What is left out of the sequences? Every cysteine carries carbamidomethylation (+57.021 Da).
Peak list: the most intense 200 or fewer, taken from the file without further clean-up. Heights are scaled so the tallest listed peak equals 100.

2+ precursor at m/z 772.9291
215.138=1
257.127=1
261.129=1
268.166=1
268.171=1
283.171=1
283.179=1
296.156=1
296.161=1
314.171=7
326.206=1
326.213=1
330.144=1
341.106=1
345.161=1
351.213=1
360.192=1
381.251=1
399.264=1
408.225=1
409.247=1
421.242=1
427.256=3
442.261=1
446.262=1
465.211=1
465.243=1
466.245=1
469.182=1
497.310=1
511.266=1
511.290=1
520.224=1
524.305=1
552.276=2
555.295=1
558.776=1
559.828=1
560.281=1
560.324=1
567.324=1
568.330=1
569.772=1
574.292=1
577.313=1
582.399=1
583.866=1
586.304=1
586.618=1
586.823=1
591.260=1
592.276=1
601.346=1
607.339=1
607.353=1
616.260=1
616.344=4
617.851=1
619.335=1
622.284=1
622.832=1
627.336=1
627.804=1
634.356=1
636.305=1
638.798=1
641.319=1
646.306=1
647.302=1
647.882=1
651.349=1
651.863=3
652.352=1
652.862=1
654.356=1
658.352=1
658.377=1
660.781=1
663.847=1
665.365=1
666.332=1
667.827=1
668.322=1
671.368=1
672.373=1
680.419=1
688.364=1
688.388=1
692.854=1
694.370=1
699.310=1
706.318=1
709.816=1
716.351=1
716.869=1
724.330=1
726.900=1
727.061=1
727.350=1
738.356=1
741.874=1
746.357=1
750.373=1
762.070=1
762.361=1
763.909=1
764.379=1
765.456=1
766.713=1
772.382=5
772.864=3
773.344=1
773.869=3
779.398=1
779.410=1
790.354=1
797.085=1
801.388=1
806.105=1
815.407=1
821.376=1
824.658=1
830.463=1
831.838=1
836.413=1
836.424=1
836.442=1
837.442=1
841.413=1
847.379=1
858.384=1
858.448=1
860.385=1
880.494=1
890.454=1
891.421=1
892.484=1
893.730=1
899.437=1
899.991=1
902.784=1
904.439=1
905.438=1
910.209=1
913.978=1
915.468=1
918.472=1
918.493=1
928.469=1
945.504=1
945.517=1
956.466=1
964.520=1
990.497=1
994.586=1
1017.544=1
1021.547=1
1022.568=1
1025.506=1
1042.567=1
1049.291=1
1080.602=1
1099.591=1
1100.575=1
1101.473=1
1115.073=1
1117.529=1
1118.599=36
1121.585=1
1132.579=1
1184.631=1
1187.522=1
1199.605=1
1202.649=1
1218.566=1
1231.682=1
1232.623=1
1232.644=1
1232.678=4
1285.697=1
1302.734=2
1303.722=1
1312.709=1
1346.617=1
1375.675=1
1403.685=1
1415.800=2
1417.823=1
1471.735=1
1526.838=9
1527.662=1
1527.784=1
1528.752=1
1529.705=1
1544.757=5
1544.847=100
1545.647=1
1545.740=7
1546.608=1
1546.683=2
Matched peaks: 1544.847 = parent | 1118.599 = y12 | 314.171 = b3 | 616.344 = y13++ | 651.863 = y14++ | 427.256 = b4 | 552.276 = y6 | 1415.800 = y15 | 296.161 = b3-H2O | 836.424 = y9 | 1231.682 = y13 | 1021.547 = y11 | 408.225 = y4 | 665.365 = y7 | 964.520 = y10 | 283.179 = int PGK | 880.494 = b9 | 779.410 = y8 | 524.305 = b5 | 671.368 = b14++ | 567.324 = int PGKGNI | 465.243 = y5 | 1285.697 = y14-NH3 | 607.339 = y13-H2O++ | 215.138 = a2 | 568.330 = int PGKGNI 13C | 268.166 = int LPG | 409.247 = b4-H2O | 1080.602 = b11
Sequence: EIALPGKGNISGFGGK, very likely
Mods: none; Formula: C69H113N19O21; Bond coverage: 13 of 15; Neutral mass: 1543.844 Da; Order not fixed by the main ion series: F13-G14, G15-K16

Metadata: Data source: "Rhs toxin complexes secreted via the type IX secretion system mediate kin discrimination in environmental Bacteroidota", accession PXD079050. The material is from Chryseobacterium nematophagum. Recorded for this sample: material: culture supernatant (secreted proteins); time: overnight culture; extract: TCA precipitation. The enzyme used for digestion was trypsin. Measurements were performed with timsTOF HT as the instrument.